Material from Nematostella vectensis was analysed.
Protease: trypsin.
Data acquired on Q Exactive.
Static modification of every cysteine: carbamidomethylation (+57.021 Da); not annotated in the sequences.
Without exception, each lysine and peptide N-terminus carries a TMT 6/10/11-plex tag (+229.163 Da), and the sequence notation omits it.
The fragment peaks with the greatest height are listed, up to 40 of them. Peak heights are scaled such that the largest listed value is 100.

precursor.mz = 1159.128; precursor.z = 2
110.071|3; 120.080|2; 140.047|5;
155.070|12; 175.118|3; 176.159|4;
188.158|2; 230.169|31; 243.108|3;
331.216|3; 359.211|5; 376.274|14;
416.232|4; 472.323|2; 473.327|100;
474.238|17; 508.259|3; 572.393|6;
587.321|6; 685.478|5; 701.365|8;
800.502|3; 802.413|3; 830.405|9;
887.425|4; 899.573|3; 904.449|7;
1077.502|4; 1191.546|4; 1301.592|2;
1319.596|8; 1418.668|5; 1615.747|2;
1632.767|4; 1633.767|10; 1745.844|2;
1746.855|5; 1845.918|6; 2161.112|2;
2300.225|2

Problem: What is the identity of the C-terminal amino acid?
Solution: The residue is lysine (K).

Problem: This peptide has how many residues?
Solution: It has 16 residues.

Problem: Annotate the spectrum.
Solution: cleaved tag at 230.17 | int NQ at 243.11 | a1 at 331.22 | b1 at 359.21 | y1 at 376.27 | y2 at 473.33 | b2 at 474.24 | y3 at 572.39 | b3 at 587.32 | y4 at 685.48 | b4 at 701.37 | y5 at 800.50 | a5 at 802.41 | b5 at 830.41 | b6 at 887.43 | y6 at 899.57 | b7 at 1077.50 | b8 at 1191.55 | b9-H2O at 1301.59 | b9 at 1319.60 | b10 at 1418.67 | b12-NH3 at 1615.75 | b12 at 1632.77 | b13 at 1745.84

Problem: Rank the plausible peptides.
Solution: EDINEGW[Trp->Kynurenin]NQVVDLVPK
Confidence: 0.90

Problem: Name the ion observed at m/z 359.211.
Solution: The annotation at m/z 359.211 is b1, which stands for the first residue (E), charge 1+.

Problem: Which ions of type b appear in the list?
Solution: b1, b2, b3, b4, b5, b6, b7, b8, b9, b10, b12 and b13.

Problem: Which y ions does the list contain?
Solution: y1, y2, y3, y4, y5 and y6.